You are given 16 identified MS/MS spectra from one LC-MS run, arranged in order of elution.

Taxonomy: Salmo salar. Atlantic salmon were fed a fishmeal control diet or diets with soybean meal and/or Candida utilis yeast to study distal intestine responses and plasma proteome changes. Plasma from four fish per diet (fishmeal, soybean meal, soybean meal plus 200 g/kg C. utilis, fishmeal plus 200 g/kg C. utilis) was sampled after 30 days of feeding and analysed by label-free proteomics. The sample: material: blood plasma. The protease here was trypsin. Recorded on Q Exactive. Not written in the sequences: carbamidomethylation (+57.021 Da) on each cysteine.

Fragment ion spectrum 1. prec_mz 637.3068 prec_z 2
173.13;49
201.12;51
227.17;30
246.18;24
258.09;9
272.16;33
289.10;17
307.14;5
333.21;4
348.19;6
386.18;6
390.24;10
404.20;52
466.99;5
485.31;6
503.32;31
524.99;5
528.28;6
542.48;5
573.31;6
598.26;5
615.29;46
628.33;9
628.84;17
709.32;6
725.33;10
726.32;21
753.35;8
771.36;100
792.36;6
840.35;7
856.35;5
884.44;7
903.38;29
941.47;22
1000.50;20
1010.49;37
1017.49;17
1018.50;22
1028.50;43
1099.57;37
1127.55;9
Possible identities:
* SLAVCQPNPCK, 99%
Peak assignments:
173.13;49 a2
201.12;51 b2
227.17;30 n/a
246.18;24 n/a
258.09;9 n/a
272.16;33 b3
289.10;17 n/a
307.14;5 y2
333.21;4 n/a
348.19;6 n/a
386.18;6 y3-H2O
390.24;10 n/a
404.20;52 y3
466.99;5 n/a
485.31;6 n/a
503.32;31 n/a
524.99;5 n/a
528.28;6 n/a
542.48;5 n/a
573.31;6 n/a
598.26;5 n/a
615.29;46 y5
628.33;9 n/a
628.84;17 n/a
709.32;6 n/a
725.33;10 n/a
726.32;21 y6-NH3
753.35;8 n/a
771.36;100 n/a
792.36;6 n/a
840.35;7 n/a
856.35;5 n/a
884.44;7 n/a
903.38;29 y7
941.47;22 n/a
1000.50;20 n/a
1010.49;37 n/a
1017.49;17 n/a
1018.50;22 n/a
1028.50;43 n/a
1099.57;37 n/a
1127.55;9 n/a

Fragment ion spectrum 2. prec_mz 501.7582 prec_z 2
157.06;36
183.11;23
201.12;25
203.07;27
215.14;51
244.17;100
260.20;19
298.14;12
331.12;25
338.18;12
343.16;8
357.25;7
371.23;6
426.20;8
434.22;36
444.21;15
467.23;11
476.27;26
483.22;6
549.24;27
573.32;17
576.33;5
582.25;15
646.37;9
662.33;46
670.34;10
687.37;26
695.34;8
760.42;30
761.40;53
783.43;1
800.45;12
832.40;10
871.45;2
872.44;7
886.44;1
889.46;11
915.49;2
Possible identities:
* SDLNSEIPK, 99%
Peak assignments:
157.06;36 n/a
183.11;23 n/a
201.12;25 n/a
203.07;27 b2
215.14;51 n/a
244.17;100 y2
260.20;19 n/a
298.14;12 b3-H2O
331.12;25 int. NSE
338.18;12 n/a
343.16;8 int. DLN
357.25;7 y3
371.23;6 n/a
426.20;8 n/a
434.22;36 n/a
444.21;15 int. LNSE
467.23;11 n/a
476.27;26 n/a
483.22;6 n/a
549.24;27 n/a
573.32;17 y5
576.33;5 n/a
582.25;15 n/a
646.37;9 n/a
662.33;46 n/a
670.34;10 y6-NH3
687.37;26 y6
695.34;8 n/a
760.42;30 n/a
761.40;53 n/a
783.43;1 y7-NH3
800.45;12 y7
832.40;10 n/a
871.45;2 n/a
872.44;7 n/a
886.44;1 n/a
889.46;11 n/a
915.49;2 n/a
Looks chimeric with: IENAVSELK, charge 2, m/z 501.78; its peaks: 260.20 (y2), 476.27 (y4), 646.37 (y6), 760.42 (y7), 889.46 (y8)

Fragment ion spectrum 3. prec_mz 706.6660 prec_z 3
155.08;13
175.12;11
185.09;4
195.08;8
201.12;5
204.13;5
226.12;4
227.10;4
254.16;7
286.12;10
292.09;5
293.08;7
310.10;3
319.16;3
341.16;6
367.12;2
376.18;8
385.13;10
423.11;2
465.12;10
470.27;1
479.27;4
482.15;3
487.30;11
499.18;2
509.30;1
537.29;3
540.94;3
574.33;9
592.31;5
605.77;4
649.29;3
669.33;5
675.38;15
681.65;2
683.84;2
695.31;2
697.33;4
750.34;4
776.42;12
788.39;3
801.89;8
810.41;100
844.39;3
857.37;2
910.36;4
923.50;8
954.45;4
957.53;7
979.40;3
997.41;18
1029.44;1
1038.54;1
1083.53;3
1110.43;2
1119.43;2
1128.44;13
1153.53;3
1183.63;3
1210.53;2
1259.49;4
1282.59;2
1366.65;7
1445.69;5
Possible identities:
* NPDGDPRPWCFTTSPSKR, 99%
Peak assignments:
155.08;13 n/a
175.12;11 y1
185.09;4 int. SP
195.08;8 b2-NH3
201.12;5 n/a
204.13;5 n/a
226.12;4 n/a
227.10;4 n/a
254.16;7 int. PR
286.12;10 n/a
292.09;5 n/a
293.08;7 n/a
310.10;3 b3-NH3
319.16;3 n/a
341.16;6 n/a
367.12;2 b4-NH3
376.18;8 n/a
385.13;10 int. PDGD
423.11;2 n/a
465.12;10 n/a
470.27;1 y4-NH3
479.27;4 n/a
482.15;3 b5-NH3
487.30;11 y4
499.18;2 b5
509.30;1 n/a
537.29;3 int. PRPW
540.94;3 n/a
574.33;9 y5
592.31;5 n/a
605.77;4 n/a
649.29;3 n/a
669.33;5 n/a
675.38;15 y6
681.65;2 n/a
683.84;2 y11²⁺
695.31;2 n/a
697.33;4 n/a
750.34;4 n/a
776.42;12 y7
788.39;3 n/a
801.89;8 y13-NH3²⁺
810.41;100 y13²⁺
844.39;3 int. PRPWCF
857.37;2 n/a
910.36;4 n/a
923.50;8 y8
954.45;4 n/a
957.53;7 n/a
979.40;3 n/a
997.41;18 n/a
1029.44;1 n/a
1038.54;1 n/a
1083.53;3 y9
1110.43;2 n/a
1119.43;2 n/a
1128.44;13 n/a
1153.53;3 n/a
1183.63;3 n/a
1210.53;2 n/a
1259.49;4 n/a
1282.59;2 n/a
1366.65;7 y11
1445.69;5 n/a

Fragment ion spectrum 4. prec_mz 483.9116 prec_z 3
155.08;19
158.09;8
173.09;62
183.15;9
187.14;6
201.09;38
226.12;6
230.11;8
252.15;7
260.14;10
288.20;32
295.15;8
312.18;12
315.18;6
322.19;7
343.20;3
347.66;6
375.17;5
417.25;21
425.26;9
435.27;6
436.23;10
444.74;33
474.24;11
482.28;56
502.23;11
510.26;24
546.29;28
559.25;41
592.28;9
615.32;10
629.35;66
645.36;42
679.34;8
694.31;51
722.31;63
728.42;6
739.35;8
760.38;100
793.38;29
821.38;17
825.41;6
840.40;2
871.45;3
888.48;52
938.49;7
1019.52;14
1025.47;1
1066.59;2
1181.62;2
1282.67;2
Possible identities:
* DRTEGYVFGLHR, 99%
Peak assignments:
155.08;19 n/a
158.09;8 y1-NH3
173.09;62 n/a
183.15;9 n/a
187.14;6 n/a
201.09;38 n/a
226.12;6 n/a
230.11;8 n/a
252.15;7 n/a
260.14;10 n/a
288.20;32 n/a
295.15;8 y2-NH3
312.18;12 y2
315.18;6 y5²⁺
322.19;7 n/a
343.20;3 n/a
347.66;6 n/a
375.17;5 n/a
417.25;21 n/a
425.26;9 y3
435.27;6 n/a
436.23;10 n/a
444.74;33 n/a
474.24;11 n/a
482.28;56 y4
502.23;11 b4
510.26;24 n/a
546.29;28 n/a
559.25;41 b5
592.28;9 n/a
615.32;10 n/a
629.35;66 y5
645.36;42 n/a
679.34;8 n/a
694.31;51 a6
722.31;63 b6
728.42;6 y6
739.35;8 n/a
760.38;100 n/a
793.38;29 a7
821.38;17 b7
825.41;6 n/a
840.40;2 n/a
871.45;3 n/a
888.48;52 n/a
938.49;7 n/a
1019.52;14 n/a
1025.47;1 b9
1066.59;2 n/a
1181.62;2 n/a
1282.67;2 n/a

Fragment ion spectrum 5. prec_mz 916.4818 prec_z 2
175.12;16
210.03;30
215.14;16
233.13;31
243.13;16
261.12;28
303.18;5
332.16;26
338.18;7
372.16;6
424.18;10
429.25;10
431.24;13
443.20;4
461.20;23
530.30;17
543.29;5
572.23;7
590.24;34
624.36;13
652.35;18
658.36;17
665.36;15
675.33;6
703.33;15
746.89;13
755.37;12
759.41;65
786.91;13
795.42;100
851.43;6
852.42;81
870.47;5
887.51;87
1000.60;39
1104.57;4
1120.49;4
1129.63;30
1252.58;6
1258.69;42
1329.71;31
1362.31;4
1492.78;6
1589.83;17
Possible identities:
* LEPYAEEIKTQVQQR, 99%
Peak assignments:
175.12;16 y1
210.03;30 n/a
215.14;16 a2
233.13;31 int. PY-CO
243.13;16 b2
261.12;28 int. PY
303.18;5 y2
332.16;26 int. PYA
338.18;7 n/a
372.16;6 n/a
424.18;10 n/a
429.25;10 n/a
431.24;13 y3
443.20;4 n/a
461.20;23 int. EPYA
530.30;17 y4
543.29;5 n/a
572.23;7 n/a
590.24;34 int. PYAEE
624.36;13 n/a
652.35;18 n/a
658.36;17 y5
665.36;15 y11²⁺
675.33;6 a6
703.33;15 b6
746.89;13 y12²⁺
755.37;12 n/a
759.41;65 y6
786.91;13 y13-NH3²⁺
795.42;100 y13²⁺
851.43;6 y14-NH3²⁺
852.42;81 n/a
870.47;5 y7-NH3
887.51;87 y7
1000.60;39 y8
1104.57;4 n/a
1120.49;4 n/a
1129.63;30 y9
1252.58;6 n/a
1258.69;42 y10
1329.71;31 y11
1362.31;4 n/a
1492.78;6 y12
1589.83;17 y13

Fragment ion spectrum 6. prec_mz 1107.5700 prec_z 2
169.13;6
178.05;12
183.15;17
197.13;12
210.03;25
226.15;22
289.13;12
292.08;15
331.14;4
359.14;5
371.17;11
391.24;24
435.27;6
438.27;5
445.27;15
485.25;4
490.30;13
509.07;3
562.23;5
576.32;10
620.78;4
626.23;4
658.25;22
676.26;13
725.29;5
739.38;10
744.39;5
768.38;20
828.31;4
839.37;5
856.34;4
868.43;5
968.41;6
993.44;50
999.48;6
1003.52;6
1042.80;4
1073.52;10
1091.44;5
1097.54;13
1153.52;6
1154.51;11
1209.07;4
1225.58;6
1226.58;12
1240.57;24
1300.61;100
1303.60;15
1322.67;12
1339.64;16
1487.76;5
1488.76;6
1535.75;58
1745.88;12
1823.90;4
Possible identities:
* MCPLPKPMQKPGMIDVPFK, 90%
Peak assignments:
169.13;6 n/a
178.05;12 n/a
183.15;17 n/a
197.13;12 n/a
210.03;25 n/a
226.15;22 n/a
289.13;12 n/a
292.08;15 b2
331.14;4 n/a
359.14;5 n/a
371.17;11 n/a
391.24;24 y3
435.27;6 n/a
438.27;5 n/a
445.27;15 n/a
485.25;4 n/a
490.30;13 y4
509.07;3 n/a
562.23;5 n/a
576.32;10 n/a
620.78;4 n/a
626.23;4 n/a
658.25;22 n/a
676.26;13 n/a
725.29;5 n/a
739.38;10 n/a
744.39;5 y13²⁺
768.38;20 n/a
828.31;4 n/a
839.37;5 n/a
856.34;4 n/a
868.43;5 n/a
968.41;6 n/a
993.44;50 n/a
999.48;6 n/a
1003.52;6 y9
1042.80;4 n/a
1073.52;10 n/a
1091.44;5 n/a
1097.54;13 n/a
1153.52;6 n/a
1154.51;11 n/a
1209.07;4 n/a
1225.58;6 n/a
1226.58;12 n/a
1240.57;24 n/a
1300.61;100 n/a
1303.60;15 n/a
1322.67;12 n/a
1339.64;16 n/a
1487.76;5 y13
1488.76;6 y13 M+1
1535.75;58 n/a
1745.88;12 n/a
1823.90;4 b16

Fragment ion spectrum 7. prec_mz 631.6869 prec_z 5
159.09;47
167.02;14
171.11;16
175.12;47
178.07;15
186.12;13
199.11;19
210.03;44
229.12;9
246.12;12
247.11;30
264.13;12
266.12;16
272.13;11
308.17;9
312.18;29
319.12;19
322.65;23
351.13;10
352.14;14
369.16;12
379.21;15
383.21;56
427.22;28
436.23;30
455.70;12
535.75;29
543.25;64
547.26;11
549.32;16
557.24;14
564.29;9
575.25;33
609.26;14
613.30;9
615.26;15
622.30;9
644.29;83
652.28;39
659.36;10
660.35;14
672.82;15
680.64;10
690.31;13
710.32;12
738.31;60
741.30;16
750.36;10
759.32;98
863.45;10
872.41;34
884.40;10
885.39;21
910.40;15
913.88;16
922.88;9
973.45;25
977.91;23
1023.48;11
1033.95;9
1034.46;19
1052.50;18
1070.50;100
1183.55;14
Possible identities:
* QYGKDYFCCWQGLHQIPTLDTCAHR, 90%
Peak assignments:
159.09;47 immonium W
167.02;14 n/a
171.11;16 int. GL
175.12;47 y1
178.07;15 n/a
186.12;13 int. GK
199.11;19 int. PT
210.03;44 n/a
229.12;9 int. LD
246.12;12 n/a
247.11;30 n/a
264.13;12 a2
266.12;16 int. HQ
272.13;11 y4²⁺
308.17;9 int. GLH
312.18;29 y2
319.12;19 n/a
322.65;23 y5²⁺
351.13;10 n/a
352.14;14 n/a
369.16;12 b6-H2O²⁺
379.21;15 int. LHQ
383.21;56 y3
427.22;28 int. PTLD
436.23;30 int. QGLH
455.70;12 n/a
535.75;29 y9²⁺
543.25;64 y4
547.26;11 n/a
549.32;16 n/a
557.24;14 n/a
564.29;9 n/a
575.25;33 b5-NH3
609.26;14 n/a
613.30;9 n/a
615.26;15 b14³⁺
622.30;9 n/a
644.29;83 y5
652.28;39 n/a
659.36;10 n/a
660.35;14 n/a
672.82;15 n/a
680.64;10 n/a
690.31;13 n/a
710.32;12 n/a
738.31;60 b6-NH3
741.30;16 y6-H2O
750.36;10 n/a
759.32;98 y6
863.45;10 n/a
872.41;34 y7
884.40;10 b7-H2O
885.39;21 n/a
910.40;15 n/a
913.88;16 b14-NH3²⁺
922.88;9 n/a
973.45;25 y8
977.91;23 b15-NH3²⁺
1023.48;11 n/a
1033.95;9 b16-H2O²⁺
1034.46;19 b16-H2O²⁺ M+1
1052.50;18 y9-H2O
1070.50;100 y9
1183.55;14 n/a

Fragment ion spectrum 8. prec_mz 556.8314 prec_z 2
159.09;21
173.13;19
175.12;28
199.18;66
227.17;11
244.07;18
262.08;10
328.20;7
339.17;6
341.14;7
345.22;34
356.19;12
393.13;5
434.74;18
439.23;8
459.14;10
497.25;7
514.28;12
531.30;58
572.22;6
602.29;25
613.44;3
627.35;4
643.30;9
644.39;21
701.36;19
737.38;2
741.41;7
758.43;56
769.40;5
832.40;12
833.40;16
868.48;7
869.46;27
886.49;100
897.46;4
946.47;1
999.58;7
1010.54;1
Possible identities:
* LIQNIWGIR, 99%
Peak assignments:
159.09;21 immonium W
173.13;19 n/a
175.12;28 y1
199.18;66 a2
227.17;11 b2
244.07;18 n/a
262.08;10 n/a
328.20;7 y3-NH3
339.17;6 n/a
341.14;7 n/a
345.22;34 y3
356.19;12 int. IQN
393.13;5 n/a
434.74;18 n/a
439.23;8 n/a
459.14;10 n/a
497.25;7 n/a
514.28;12 y4-NH3
531.30;58 y4
572.22;6 n/a
602.29;25 n/a
613.44;3 n/a
627.35;4 y5-NH3
643.30;9 n/a
644.39;21 y5
701.36;19 n/a
737.38;2 n/a
741.41;7 n/a
758.43;56 y6
769.40;5 n/a
832.40;12 n/a
833.40;16 n/a
868.48;7 n/a
869.46;27 y7-NH3
886.49;100 y7
897.46;4 n/a
946.47;1 n/a
999.58;7 n/a
1010.54;1 n/a

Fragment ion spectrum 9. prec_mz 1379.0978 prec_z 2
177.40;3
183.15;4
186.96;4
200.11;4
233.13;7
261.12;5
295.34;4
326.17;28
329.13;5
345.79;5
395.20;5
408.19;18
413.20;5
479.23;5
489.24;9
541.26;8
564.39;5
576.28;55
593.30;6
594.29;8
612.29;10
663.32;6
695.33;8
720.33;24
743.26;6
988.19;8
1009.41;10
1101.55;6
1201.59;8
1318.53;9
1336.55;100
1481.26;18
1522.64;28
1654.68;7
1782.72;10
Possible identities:
* YPLDSQATVEMWPTECEGSPACTK, 90%
Peak assignments:
177.40;3 n/a
183.15;4 n/a
186.96;4 n/a
200.11;4 n/a
233.13;7 a2
261.12;5 b2
295.34;4 n/a
326.17;28 int. PLD
329.13;5 int. PAC
345.79;5 n/a
395.20;5 n/a
408.19;18 y3
413.20;5 n/a
479.23;5 y4
489.24;9 b4
541.26;8 int. PLDSQ
564.39;5 n/a
576.28;55 y5
593.30;6 n/a
594.29;8 n/a
612.29;10 n/a
663.32;6 y6
695.33;8 n/a
720.33;24 y7
743.26;6 n/a
988.19;8 n/a
1009.41;10 y9
1101.55;6 n/a
1201.59;8 n/a
1318.53;9 y12-H2O
1336.55;100 y12
1481.26;18 n/a
1522.64;28 y13
1654.68;7 n/a
1782.72;10 y15

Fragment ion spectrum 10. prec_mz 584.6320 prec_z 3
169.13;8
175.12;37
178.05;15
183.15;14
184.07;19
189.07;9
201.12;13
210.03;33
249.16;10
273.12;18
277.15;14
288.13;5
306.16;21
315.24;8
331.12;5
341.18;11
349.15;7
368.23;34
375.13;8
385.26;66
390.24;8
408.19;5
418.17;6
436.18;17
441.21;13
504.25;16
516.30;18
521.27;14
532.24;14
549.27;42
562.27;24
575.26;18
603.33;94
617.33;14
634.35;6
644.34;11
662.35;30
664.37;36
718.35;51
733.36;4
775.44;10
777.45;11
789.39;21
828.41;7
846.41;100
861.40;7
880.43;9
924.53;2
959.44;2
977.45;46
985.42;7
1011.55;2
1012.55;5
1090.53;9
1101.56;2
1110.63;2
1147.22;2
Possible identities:
* ISGQYLIMGADSMPIR, 99%
Peak assignments:
169.13;8 n/a
175.12;37 y1
178.05;15 n/a
183.15;14 n/a
184.07;19 n/a
189.07;9 int. MG
201.12;13 b2
210.03;33 n/a
249.16;10 int. YL-CO
273.12;18 int. SGQ
277.15;14 int. YL
288.13;5 n/a
306.16;21 n/a
315.24;8 n/a
331.12;5 int. GADS
341.18;11 n/a
349.15;7 int. GQY
368.23;34 y3-NH3
375.13;8 int. MGAD
385.26;66 y3
390.24;8 int. YLI
408.19;5 n/a
418.17;6 n/a
436.18;17 int. SGQY
441.21;13 n/a
504.25;16 n/a
516.30;18 y4
521.27;14 a5
532.24;14 b5-NH3
549.27;42 b5
562.27;24 n/a
575.26;18 n/a
603.33;94 y5
617.33;14 n/a
634.35;6 a6
644.34;11 b6-H2O
662.35;30 b6
664.37;36 n/a
718.35;51 y6
733.36;4 n/a
775.44;10 n/a
777.45;11 n/a
789.39;21 y7
828.41;7 y8-H2O
846.41;100 y8
861.40;7 n/a
880.43;9 n/a
924.53;2 n/a
959.44;2 y9-H2O
977.45;46 y9
985.42;7 n/a
1011.55;2 n/a
1012.55;5 n/a
1090.53;9 y10
1101.56;2 n/a
1110.63;2 n/a
1147.22;2 n/a

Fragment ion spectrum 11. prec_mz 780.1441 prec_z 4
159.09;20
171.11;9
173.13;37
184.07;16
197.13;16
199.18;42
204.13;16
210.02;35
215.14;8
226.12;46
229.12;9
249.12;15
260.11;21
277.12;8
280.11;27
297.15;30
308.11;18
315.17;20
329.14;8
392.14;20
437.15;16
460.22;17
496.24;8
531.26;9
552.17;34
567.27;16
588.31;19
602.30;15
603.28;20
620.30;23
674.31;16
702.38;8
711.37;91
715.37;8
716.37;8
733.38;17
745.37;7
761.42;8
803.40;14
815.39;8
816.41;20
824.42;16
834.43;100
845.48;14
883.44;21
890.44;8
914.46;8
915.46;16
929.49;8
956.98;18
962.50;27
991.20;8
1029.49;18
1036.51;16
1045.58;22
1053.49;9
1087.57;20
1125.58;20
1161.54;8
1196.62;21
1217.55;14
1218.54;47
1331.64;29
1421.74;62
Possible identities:
* ASFTNVIITVCFEDVPQAYKPGIAYEGK, 90%
Peak assignments:
159.09;20 n/a
171.11;9 n/a
173.13;37 n/a
184.07;16 n/a
197.13;16 n/a
199.18;42 n/a
204.13;16 y2
210.02;35 n/a
215.14;8 n/a
226.12;46 n/a
229.12;9 n/a
249.12;15 n/a
260.11;21 n/a
277.12;8 n/a
280.11;27 n/a
297.15;30 int. PQA
308.11;18 n/a
315.17;20 y3-H2O
329.14;8 n/a
392.14;20 int. FED
437.15;16 int. CFE
460.22;17 int. PQAY
496.24;8 y4
531.26;9 n/a
552.17;34 int. CFED
567.27;16 y5
588.31;19 int. PQAYK
602.30;15 b6-H2O
603.28;20 b6-NH3
620.30;23 b6
674.31;16 n/a
702.38;8 y13-H2O²⁺
711.37;91 y13²⁺
715.37;8 b7-H2O
716.37;8 b7-NH3
733.38;17 b7
745.37;7 n/a
761.42;8 n/a
803.40;14 n/a
815.39;8 n/a
816.41;20 n/a
824.42;16 n/a
834.43;100 y8
845.48;14 n/a
883.44;21 n/a
890.44;8 n/a
914.46;8 n/a
915.46;16 n/a
929.49;8 b9-H2O
956.98;18 n/a
962.50;27 n/a
991.20;8 n/a
1029.49;18 n/a
1036.51;16 y18²⁺
1045.58;22 n/a
1053.49;9 n/a
1087.57;20 n/a
1125.58;20 y10
1161.54;8 n/a
1196.62;21 y11
1217.55;14 n/a
1218.54;47 n/a
1331.64;29 n/a
1421.74;62 y13

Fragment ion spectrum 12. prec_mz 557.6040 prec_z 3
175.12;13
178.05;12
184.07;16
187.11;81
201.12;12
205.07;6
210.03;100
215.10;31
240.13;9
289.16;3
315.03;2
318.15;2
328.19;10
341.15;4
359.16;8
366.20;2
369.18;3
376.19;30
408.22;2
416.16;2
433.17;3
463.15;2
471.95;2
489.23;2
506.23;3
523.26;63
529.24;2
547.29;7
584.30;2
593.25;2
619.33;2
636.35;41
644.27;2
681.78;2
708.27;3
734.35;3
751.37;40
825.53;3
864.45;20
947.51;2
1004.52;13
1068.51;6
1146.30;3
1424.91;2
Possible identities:
* DVLSGMGM[Oxidation]LDIFSNR, 85%
* DVLSGM[Oxidation]GMLDIFSNR, 5%
Localization is not certain.
Peak assignments (top candidate):
175.12;13 y1
178.05;12 n/a
184.07;16 n/a
187.11;81 a2
201.12;12 int. LS
205.07;6 int. GM[Oxidation]
210.03;100 n/a
215.10;31 b2
240.13;9 n/a
289.16;3 y2
315.03;2 n/a
318.15;2 int. GM[Oxidation]L
328.19;10 b3
341.15;4 n/a
359.16;8 y3-NH3
366.20;2 n/a
369.18;3 n/a
376.19;30 y3
408.22;2 n/a
416.16;2 n/a
433.17;3 int. GM[Oxidation]LD
463.15;2 n/a
471.95;2 n/a
489.23;2 n/a
506.23;3 y4-NH3
523.26;63 y4
529.24;2 n/a
547.29;7 n/a
584.30;2 n/a
593.25;2 n/a
619.33;2 y5-NH3
636.35;41 y5
644.27;2 n/a
681.78;2 n/a
708.27;3 n/a
734.35;3 y6-NH3
751.37;40 y6
825.53;3 n/a
864.45;20 y7
947.51;2 n/a
1004.52;13 y9-CH4SO
1068.51;6 y9
1146.30;3 n/a
1424.91;2 n/a

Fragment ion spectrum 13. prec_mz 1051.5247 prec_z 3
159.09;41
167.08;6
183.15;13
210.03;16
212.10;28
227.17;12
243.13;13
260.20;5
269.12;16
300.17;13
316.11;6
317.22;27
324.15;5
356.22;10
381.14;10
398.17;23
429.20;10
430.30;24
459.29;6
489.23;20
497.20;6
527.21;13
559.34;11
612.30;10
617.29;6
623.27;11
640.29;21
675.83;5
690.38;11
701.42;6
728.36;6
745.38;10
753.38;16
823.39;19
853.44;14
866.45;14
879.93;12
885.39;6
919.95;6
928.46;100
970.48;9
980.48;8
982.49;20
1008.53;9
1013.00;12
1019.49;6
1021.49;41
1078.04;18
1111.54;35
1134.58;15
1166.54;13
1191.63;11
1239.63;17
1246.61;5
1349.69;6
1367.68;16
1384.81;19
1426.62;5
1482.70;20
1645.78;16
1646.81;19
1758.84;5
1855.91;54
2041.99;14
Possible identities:
* TGSPNGEELILWPLYDQKEEYMELGLK, 99%
Peak assignments:
159.09;41 immonium W
167.08;6 n/a
183.15;13 n/a
210.03;16 n/a
212.10;28 int. PN
227.17;12 int. LI
243.13;13 int. EL
260.20;5 y2
269.12;16 int. PNG
300.17;13 int. LW
316.11;6 int. GEE
317.22;27 y3
324.15;5 n/a
356.22;10 int. ELI
381.14;10 n/a
398.17;23 int. PNGE
429.20;10 n/a
430.30;24 y4
459.29;6 n/a
489.23;20 int. PLYD
497.20;6 b6-NH3
527.21;13 int. PNGEE
559.34;11 y5
612.30;10 n/a
617.29;6 int. PLYDQ
623.27;11 n/a
640.29;21 int. PNGEEL
675.83;5 y11-NH3²⁺
690.38;11 y6
701.42;6 n/a
728.36;6 n/a
745.38;10 int. PLYDQK
753.38;16 n/a
823.39;19 y13²⁺
853.44;14 y7
866.45;14 n/a
879.93;12 y14²⁺
885.39;6 b9
919.95;6 y15-NH3²⁺
928.46;100 y15²⁺
970.48;9 n/a
980.48;8 b10-H2O
982.49;20 y8
1008.53;9 n/a
1013.00;12 b18-NH3²⁺
1019.49;6 n/a
1021.49;41 y16²⁺
1078.04;18 y17²⁺
1111.54;35 y9
1134.58;15 y18²⁺
1166.54;13 n/a
1191.63;11 n/a
1239.63;17 y10
1246.61;5 n/a
1349.69;6 y11-H2O
1367.68;16 y11
1384.81;19 n/a
1426.62;5 n/a
1482.70;20 y12
1645.78;16 y13
1646.81;19 n/a
1758.84;5 y14
1855.91;54 y15
2041.99;14 b18

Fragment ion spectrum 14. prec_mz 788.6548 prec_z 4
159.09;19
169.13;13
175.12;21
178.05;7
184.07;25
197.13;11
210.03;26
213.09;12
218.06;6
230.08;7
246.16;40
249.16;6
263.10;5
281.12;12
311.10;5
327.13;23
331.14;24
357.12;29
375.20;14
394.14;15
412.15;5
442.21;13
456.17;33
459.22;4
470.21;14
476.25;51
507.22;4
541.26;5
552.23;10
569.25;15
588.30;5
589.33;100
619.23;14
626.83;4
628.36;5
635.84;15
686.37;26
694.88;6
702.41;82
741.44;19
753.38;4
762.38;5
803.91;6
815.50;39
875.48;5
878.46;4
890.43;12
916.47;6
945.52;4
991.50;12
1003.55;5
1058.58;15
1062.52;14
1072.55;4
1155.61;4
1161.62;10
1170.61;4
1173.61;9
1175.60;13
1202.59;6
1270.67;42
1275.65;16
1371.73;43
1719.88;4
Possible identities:
* KIGLSELFDSANLCGLYPDNELLLTEAR, 99%
Peak assignments:
159.09;19 n/a
169.13;13 n/a
175.12;21 y1
178.05;7 n/a
184.07;25 n/a
197.13;11 n/a
210.03;26 n/a
213.09;12 int. PD
218.06;6 int. CG
230.08;7 n/a
246.16;40 y2
249.16;6 n/a
263.10;5 int. FD
281.12;12 n/a
311.10;5 n/a
327.13;23 int. PDN
331.14;24 int. LCG
357.12;29 n/a
375.20;14 y3
394.14;15 n/a
412.15;5 n/a
442.21;13 n/a
456.17;33 int. PDNE
459.22;4 y4-NH3
470.21;14 n/a
476.25;51 y4
507.22;4 n/a
541.26;5 n/a
552.23;10 n/a
569.25;15 int. PDNEL
588.30;5 n/a
589.33;100 y5
619.23;14 n/a
626.83;4 y11-H2O²⁺
628.36;5 b6
635.84;15 y11²⁺
686.37;26 b13-NH3²⁺
694.88;6 b13²⁺
702.41;82 y6
741.44;19 b7
753.38;4 n/a
762.38;5 n/a
803.91;6 n/a
815.50;39 y7
875.48;5 n/a
878.46;4 n/a
890.43;12 n/a
916.47;6 n/a
945.52;4 n/a
991.50;12 n/a
1003.55;5 b9
1058.58;15 y9
1062.52;14 n/a
1072.55;4 n/a
1155.61;4 y10-H2O
1161.62;10 b11
1170.61;4 n/a
1173.61;9 y10
1175.60;13 n/a
1202.59;6 n/a
1270.67;42 y11
1275.65;16 b12
1371.73;43 b13-NH3
1719.88;4 n/a

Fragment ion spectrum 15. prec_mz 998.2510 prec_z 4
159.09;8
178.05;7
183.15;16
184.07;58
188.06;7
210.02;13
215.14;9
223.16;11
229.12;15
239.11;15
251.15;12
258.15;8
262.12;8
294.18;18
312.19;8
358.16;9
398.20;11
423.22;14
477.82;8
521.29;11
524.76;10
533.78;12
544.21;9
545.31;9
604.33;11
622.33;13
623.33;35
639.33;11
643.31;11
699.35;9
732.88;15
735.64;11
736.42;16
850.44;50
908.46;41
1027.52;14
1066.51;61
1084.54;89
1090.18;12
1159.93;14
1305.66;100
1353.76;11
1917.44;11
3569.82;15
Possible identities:
* HIAQATIDFSPLTSLTADVEIDMSQPSNVGDISLFEK, 90%
Peak assignments:
159.09;8 n/a
178.05;7 n/a
183.15;16 n/a
184.07;58 n/a
188.06;7 n/a
210.02;13 n/a
215.14;9 int. TI
223.16;11 a2
229.12;15 int. ID
239.11;15 n/a
251.15;12 b2
258.15;8 y2-H2O
262.12;8 n/a
294.18;18 int. PLT-H2O
312.19;8 int. PLT
358.16;9 int. EID
398.20;11 int. PSNV
423.22;14 y3
477.82;8 n/a
521.29;11 b5
524.76;10 n/a
533.78;12 b10-H2O²⁺
544.21;9 n/a
545.31;9 n/a
604.33;11 b6-H2O
622.33;13 b6
623.33;35 y5
639.33;11 b12-NH3²⁺
643.31;11 n/a
699.35;9 n/a
732.88;15 b14-H2O²⁺
735.64;11 n/a
736.42;16 y6
850.44;50 b8
908.46;41 y8
1027.52;14 n/a
1066.51;61 b10-H2O
1084.54;89 b10
1090.18;12 n/a
1159.93;14 n/a
1305.66;100 y12
1353.76;11 n/a
1917.44;11 n/a
3569.82;15 n/a

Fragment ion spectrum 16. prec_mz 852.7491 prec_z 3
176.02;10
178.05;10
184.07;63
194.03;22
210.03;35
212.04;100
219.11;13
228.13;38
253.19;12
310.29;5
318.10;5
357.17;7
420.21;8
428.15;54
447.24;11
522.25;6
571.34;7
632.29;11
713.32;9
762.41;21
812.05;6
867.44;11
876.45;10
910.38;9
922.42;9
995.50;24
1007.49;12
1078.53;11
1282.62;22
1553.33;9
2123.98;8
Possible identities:
* MMQQLYDLVLNEAMNTNTWLK, 90%
Peak assignments:
176.02;10 n/a
178.05;10 n/a
184.07;63 n/a
194.03;22 n/a
210.03;35 n/a
212.04;100 n/a
219.11;13 n/a
228.13;38 n/a
253.19;12 n/a
310.29;5 n/a
318.10;5 n/a
357.17;7 n/a
420.21;8 n/a
428.15;54 n/a
447.24;11 n/a
522.25;6 n/a
571.34;7 n/a
632.29;11 b5
713.32;9 n/a
762.41;21 y6
812.05;6 n/a
867.44;11 n/a
876.45;10 y7
910.38;9 b7
922.42;9 n/a
995.50;24 n/a
1007.49;12 y8
1078.53;11 y9
1282.62;22 n/a
1553.33;9 n/a
2123.98;8 n/a